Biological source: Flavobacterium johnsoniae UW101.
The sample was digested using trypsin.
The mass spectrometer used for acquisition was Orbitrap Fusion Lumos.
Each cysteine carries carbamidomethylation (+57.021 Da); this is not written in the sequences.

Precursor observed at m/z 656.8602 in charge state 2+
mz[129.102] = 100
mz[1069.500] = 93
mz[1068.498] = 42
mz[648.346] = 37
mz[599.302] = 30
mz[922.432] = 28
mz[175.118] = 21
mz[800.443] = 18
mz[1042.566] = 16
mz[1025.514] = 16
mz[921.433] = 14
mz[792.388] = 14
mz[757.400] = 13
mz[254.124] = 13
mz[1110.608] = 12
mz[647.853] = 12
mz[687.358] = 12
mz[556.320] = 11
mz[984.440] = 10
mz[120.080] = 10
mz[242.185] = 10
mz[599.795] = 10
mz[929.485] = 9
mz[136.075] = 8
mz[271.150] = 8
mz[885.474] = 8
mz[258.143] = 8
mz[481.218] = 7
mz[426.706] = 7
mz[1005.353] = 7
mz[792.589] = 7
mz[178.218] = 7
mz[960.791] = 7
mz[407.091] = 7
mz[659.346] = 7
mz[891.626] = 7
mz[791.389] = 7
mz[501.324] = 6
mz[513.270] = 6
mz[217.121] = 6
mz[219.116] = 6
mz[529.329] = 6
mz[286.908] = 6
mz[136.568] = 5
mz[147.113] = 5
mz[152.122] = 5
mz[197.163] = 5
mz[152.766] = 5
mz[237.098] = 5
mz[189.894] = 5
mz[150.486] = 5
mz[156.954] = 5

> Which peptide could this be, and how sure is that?
NRIEIMPGGGLR
Est. probability: 99%

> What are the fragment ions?
y1 at 175.118, b2-NH3 at 254.124, b2 at 271.150, b4 at 513.270, y6 at 556.320, precursor-H2O(2+) at 647.853, precursor-NH3(2+) at 648.346, y7 at 687.358, b6 at 757.400, y8 at 800.443, y9 at 929.485, b10 at 1025.514, y10 at 1042.566